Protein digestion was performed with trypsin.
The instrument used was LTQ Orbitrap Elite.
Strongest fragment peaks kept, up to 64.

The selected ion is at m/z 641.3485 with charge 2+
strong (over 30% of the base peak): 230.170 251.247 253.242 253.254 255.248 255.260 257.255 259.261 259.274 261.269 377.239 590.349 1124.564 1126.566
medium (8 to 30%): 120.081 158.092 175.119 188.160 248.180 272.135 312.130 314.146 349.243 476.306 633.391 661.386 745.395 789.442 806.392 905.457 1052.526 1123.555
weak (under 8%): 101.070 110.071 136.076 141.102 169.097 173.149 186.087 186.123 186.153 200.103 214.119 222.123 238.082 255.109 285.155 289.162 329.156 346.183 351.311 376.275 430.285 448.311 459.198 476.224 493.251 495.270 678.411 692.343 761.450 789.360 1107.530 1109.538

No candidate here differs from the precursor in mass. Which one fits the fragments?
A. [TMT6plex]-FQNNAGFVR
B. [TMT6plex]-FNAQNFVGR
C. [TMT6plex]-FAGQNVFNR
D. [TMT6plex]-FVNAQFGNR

D

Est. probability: 0.99
Ion assignments:
ion	m/z
intact tag	230.170
b3	590.349
b1	377.239
y1	175.119
imm. F	120.081
b4	661.386
a1	349.243
b2	476.306
b5	789.442
y8	905.457
y7	806.392
y1-NH3	158.092
y2-NH3	272.135
a4	633.391
internal NAQ	314.146
y4	493.251
imm. Q	101.070
internal VNA	285.155
y4-NH3	476.224
y7-NH3	789.360
a2	448.311
y3-NH3	329.156
a5	761.450
y6	692.343
y2	289.162
y3	346.183